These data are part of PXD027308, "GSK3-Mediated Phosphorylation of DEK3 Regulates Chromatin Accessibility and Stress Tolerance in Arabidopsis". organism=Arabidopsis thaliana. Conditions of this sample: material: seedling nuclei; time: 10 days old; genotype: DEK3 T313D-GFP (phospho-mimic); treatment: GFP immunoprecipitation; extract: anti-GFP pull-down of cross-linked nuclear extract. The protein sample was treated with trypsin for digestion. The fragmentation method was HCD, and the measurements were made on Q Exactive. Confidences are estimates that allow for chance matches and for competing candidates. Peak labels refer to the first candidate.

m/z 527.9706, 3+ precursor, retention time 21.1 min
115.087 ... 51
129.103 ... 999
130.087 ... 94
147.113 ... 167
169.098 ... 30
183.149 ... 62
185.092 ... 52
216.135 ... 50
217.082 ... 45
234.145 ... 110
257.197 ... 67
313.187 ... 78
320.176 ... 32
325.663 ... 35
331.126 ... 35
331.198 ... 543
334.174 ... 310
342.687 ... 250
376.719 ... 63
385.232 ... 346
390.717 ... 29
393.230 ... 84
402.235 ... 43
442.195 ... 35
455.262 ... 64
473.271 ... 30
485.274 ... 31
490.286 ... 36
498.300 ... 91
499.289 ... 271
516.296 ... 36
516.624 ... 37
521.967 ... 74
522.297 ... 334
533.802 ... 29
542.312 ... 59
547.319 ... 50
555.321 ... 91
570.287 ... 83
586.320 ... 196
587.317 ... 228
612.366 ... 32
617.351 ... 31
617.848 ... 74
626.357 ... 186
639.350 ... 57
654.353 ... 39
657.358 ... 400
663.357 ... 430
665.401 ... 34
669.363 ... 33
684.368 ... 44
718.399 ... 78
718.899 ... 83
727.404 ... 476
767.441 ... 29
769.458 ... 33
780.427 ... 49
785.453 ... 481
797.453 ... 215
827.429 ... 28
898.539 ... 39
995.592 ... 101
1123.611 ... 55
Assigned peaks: y1 147.113 | y2 234.145 | y3 331.198 | y4 402.235 | y5 499.289 | y6 586.320 | y7 657.358 | y8 785.453 | y8^2 393.230 | y9 898.539 | y10 995.592 | y10^2 498.300 | y11^2 555.321 | y13^2 663.357 | y14^2 727.404 | y14^3 485.274 | b2 257.197 | b2^2 129.103 | b4 473.271 | b5 587.317 | b6 684.368 | b6^2 342.687 | b7 797.453 | b10^2 542.312 | b12^2 626.357 | b14^2 718.399 | y1-NH3 130.087 | y2-H2O 216.135 | y3-H2O 313.187 | y7-H2O 639.350 | y7-H2O^2 320.176 | y8-H2O 767.441 | y13-H2O^2 654.353 | b4-H2O 455.262 | b5-NH3 570.287 | b6-NH3^2 334.174 | b7-NH3 780.427 | b7-NH3^2 390.717 | b9-NH3^2 490.286 | b10-NH3^2 533.802 | b12-H2O^2 617.351 | b12-NH3^2 617.848 | a7 769.458 | parent-H2O^3 521.967 | parent-NH3^3 522.297 | internal-PA 169.098 | internal-SP 185.092 | internal-SE 217.082 | internal-SEN 331.126 | b14^2 M+1 718.899
Peptide call: KKSENPIKASPAPSK
Confidence: very high, 99%
Calculated mass: 1580.8886 Da; Precursor mass error: +0.9 ppm; Matched intensity: 89%; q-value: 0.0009; Neutral mass: 1580.890 Da; Order not shown by the fragments: S3-E4